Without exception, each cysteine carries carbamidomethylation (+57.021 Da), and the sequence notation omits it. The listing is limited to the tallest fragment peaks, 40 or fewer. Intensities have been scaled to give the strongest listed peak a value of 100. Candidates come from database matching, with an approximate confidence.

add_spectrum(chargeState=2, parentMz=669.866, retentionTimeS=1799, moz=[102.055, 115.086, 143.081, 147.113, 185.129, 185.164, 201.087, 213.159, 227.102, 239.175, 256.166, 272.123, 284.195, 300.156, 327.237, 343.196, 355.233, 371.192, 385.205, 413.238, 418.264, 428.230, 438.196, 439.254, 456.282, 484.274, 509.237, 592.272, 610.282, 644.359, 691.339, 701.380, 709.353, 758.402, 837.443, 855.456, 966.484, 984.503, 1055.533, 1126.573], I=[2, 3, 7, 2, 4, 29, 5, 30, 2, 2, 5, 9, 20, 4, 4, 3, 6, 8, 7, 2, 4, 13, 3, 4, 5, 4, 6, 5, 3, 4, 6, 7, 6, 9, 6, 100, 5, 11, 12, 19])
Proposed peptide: VLAAEPGGPEATVK
Estimated probability: 99%
Elemental formula: C59H99N15O20
Calculated monoisotopic mass: 1337.7191 Da
Cleavages seen: 9 of 13
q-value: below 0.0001
Protein match: thioredoxin-dependent peroxiredoxin (SMACR_05546, A0A8S8ZXN1)
Residues: 213-226
Order taken from the database: V1-L2, P9-E10, A11-V13
Peak assignments:
| m/z | ion |
|---|---|
| 147.113 | y1+ |
| 418.264 | y4+ |
| 644.359 | y6+ |
| 701.380 | y7+ |
| 758.402 | y8+ |
| 855.456 | y9+ |
| 428.230 | y9++ |
| 984.503 | y10+ |
| 1055.533 | y11+ |
| 1126.573 | y12+ |
| 213.159 | b2+ |
| 284.195 | b3+ |
| 355.233 | b4+ |
| 484.274 | b5+ |
| 371.192 | y8-NH3++ |
| 837.443 | y9-H2O+ |
| 966.484 | y10-H2O+ |
| 185.164 | a2+ |
| 327.237 | a4+ |
| 456.282 | a5+ |
| 115.086 | int AA-CO |
| 143.081 | int AA |
| 185.129 | int LA |
| 201.087 | int AE |
| 227.102 | int EP |
| 256.166 | int LAA |
| 272.123 | int AAE |
| 385.205 | int LAAE |
| 438.196 | int PGGPE |
| 509.237 | int PGGPEA |
| 102.055 | E immonium |

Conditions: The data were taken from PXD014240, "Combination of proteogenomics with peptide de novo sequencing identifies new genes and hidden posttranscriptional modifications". organism=Sordaria macrospora. Conditions of this sample: strain: R19027 (wild type); genotype: wild type; genome: PRJNA391581; material: mycelium; time: 7 days; medium: BMM liquid medium; method: trypsin digestion, pH 8. Digestion of the proteins employed trypsin.